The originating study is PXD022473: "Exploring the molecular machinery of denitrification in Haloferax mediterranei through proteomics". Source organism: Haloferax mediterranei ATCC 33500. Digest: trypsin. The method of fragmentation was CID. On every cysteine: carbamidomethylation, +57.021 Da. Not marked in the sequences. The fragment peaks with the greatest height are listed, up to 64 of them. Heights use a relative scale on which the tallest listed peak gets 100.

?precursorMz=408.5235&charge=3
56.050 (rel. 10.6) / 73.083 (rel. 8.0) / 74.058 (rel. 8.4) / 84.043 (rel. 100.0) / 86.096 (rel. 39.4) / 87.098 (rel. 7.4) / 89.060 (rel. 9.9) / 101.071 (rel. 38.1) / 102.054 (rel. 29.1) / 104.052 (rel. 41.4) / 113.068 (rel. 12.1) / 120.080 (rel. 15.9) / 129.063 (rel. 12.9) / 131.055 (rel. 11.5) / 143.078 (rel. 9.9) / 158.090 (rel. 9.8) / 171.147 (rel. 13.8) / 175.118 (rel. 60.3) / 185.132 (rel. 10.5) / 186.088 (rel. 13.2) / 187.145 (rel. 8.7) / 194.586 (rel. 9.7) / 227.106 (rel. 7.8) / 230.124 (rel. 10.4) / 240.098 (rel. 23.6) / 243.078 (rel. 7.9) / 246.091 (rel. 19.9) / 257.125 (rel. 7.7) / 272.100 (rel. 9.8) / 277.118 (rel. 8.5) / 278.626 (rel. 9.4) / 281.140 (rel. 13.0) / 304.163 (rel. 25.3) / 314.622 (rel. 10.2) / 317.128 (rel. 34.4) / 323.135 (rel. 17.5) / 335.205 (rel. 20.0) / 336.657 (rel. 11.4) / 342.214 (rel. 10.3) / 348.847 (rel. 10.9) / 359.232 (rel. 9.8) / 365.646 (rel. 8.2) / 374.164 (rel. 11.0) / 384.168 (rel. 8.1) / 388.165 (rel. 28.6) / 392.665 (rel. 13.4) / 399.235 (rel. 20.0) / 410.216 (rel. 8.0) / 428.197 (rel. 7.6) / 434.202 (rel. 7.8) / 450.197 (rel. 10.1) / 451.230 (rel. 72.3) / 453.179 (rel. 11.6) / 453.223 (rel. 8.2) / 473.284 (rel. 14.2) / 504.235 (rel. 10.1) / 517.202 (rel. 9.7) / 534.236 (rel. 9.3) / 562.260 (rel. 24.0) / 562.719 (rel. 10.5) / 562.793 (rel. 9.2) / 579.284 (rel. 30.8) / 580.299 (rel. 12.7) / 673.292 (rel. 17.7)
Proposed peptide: MNAAEQQFER (prob. 99%)
Monoisotopic mass: 1222.5401 Da
Protein match: Poly(3-hydroxyalkanoate) polymerase subunit PhaE (phaE, I3R9Z3)
Species: Haloferax mediterranei
Observed mass: 1222.549 Da
Specificity: one end was not made by the enzyme
Peaks accounted for: E-H2O immonium 84.043; y3 451.230; y1 175.118; M immonium 104.052; Q immonium 101.071; b3 317.128; y4 579.284; E immonium 102.054; b4 388.165; y2 304.163; y4-NH3 562.260; b2 246.091; F immonium 120.080; y4-H2O++ 281.140; y1-NH3 158.090; b5 517.202; y3-NH3 434.202; NAA internal 257.125